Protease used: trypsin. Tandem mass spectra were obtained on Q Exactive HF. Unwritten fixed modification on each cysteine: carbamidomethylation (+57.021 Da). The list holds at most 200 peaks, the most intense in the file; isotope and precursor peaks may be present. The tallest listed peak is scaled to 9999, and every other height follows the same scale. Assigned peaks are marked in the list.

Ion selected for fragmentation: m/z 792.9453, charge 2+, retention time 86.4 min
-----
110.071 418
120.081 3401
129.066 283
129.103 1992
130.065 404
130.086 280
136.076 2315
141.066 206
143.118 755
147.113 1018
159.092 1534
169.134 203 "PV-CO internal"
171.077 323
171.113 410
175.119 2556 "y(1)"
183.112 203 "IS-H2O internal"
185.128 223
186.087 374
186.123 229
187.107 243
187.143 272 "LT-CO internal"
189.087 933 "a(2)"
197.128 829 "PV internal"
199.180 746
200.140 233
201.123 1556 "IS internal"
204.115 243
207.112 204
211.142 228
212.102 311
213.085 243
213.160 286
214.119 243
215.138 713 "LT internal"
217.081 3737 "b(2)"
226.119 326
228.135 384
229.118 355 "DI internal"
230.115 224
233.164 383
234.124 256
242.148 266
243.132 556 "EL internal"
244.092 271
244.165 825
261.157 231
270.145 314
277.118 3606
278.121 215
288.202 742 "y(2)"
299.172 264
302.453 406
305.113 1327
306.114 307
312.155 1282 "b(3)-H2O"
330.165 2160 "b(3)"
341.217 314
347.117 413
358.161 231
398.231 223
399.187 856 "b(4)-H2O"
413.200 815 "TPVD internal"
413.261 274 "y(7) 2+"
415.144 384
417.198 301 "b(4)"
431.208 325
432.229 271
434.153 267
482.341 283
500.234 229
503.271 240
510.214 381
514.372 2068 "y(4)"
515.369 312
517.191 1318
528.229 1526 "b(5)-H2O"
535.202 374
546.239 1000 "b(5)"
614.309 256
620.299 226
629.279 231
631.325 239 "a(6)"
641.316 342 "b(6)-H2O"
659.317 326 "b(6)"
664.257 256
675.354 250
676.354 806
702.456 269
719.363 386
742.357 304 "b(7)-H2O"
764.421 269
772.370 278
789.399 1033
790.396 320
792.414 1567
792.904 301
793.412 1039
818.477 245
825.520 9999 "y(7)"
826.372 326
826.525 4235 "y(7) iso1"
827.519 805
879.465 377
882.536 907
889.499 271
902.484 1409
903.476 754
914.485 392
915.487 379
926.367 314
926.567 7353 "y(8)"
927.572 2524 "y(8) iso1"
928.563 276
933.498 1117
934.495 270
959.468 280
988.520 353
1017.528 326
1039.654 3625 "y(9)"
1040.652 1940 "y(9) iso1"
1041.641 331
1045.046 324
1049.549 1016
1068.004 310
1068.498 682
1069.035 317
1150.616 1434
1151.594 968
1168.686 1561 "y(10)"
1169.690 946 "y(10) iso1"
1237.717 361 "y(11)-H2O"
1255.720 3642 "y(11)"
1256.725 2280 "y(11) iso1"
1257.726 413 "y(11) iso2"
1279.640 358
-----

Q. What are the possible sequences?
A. TDISELTPVDLLIR - confident, 99%

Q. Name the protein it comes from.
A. DHHA2 domain-containing protein (A0A7M7Q632), residues 231 to 244.